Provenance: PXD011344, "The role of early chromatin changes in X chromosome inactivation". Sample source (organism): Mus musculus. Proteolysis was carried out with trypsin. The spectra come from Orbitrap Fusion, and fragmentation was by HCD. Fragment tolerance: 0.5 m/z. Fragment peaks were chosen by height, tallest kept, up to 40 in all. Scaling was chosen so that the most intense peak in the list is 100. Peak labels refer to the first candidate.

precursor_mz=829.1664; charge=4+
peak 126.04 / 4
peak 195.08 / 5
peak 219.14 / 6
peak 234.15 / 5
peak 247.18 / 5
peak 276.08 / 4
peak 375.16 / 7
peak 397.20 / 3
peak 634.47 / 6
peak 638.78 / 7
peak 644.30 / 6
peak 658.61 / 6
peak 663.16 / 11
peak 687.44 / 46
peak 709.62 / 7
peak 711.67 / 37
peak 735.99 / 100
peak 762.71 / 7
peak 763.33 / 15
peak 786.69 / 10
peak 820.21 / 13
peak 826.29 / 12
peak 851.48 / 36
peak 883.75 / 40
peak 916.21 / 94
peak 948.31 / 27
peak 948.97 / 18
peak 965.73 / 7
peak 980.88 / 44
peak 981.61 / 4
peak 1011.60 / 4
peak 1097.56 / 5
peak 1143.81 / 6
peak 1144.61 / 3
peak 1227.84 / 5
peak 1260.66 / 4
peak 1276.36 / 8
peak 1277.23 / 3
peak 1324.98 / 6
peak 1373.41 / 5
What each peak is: 219.14 = a2; 247.18 = b2; 375.16 = b3; 634.47 = y5; 644.30 = y18+++; 763.33 = b7; 786.69 = y23+++ or y14++; 883.75 = y26+++; 916.21 = y27+++; 948.31 = y28+++; 965.73 = y18++; 980.88 = y29+++; 1011.60 = b10-NH3; 1097.56 = a11; 1143.81 = y22++; 1227.84 = y24++; 1324.98 = y26++; 1373.41 = y27++
First choice: VFQPPPPPPAPSGDGATEKERGPGGQQPPQHR (probable, 90%)
Modified residues: none
Chemical formula: C145H221N45O45
Monoisotopic mass: 3312.6388 Da
Precursor error: -0.7 ppm
Bond coverage: 10 of 31
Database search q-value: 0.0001
Protein: Neurabin-2 (Ppp1r9b, Q6R891)
Protein positions: 250-281
Residues whose order the peaks leave open: V1-F2, P9-A10, P11-D14, G15-Q27, P28-R32